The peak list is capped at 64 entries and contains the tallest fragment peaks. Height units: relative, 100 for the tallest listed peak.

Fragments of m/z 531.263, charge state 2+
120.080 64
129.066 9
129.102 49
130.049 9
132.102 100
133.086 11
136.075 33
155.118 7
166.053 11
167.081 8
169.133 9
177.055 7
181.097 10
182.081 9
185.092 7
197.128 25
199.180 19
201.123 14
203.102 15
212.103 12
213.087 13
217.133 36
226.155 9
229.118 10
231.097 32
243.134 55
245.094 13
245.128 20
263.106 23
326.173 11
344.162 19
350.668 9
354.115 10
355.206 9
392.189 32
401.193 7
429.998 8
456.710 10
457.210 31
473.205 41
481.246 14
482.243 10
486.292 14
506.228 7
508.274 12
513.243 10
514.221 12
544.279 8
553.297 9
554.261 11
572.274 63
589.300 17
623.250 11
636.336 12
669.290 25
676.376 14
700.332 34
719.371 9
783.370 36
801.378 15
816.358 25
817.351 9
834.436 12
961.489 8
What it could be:
* M(+15.99)PVEVQTEL, confident
Elemental formula: C45H76N10O17S
Explained intensity: 37%
Cleavages seen: 7 of 8
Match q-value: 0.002
Protein: Zinc finger protein 131 (ZNF131, P52739)
Protein's organism: Homo sapiens
Measured neutral mass: 1060.511 Da
Assignments: 132.10 is y1; 572.27 is b5; 243.13 is y2-H2O; 473.21 is b4; 783.37 is b7-H2O; 700.33 is b6; 344.16 is b3; 801.38 is b7; 245.09 is b2; 508.27 is b5-CH4SO; 636.34 is b6-CH4SO; 554.26 is b5-H2O; 326.17 is internal PVE; 181.10 is b2-CH4SO; 553.30 is internal PVEVQ; 544.28 is a5

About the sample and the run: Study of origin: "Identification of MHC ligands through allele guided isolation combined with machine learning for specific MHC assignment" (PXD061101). Organism(s): Homo sapiens. Experimental condition: strain: LP-1; material: cell line MHC class I immunopeptides; extract: 50% acetonitrile C18 elution. Proteolytic digestion was not part of the sample preparation. Instrument used: Q Exactive. Fragmentation used: HCD.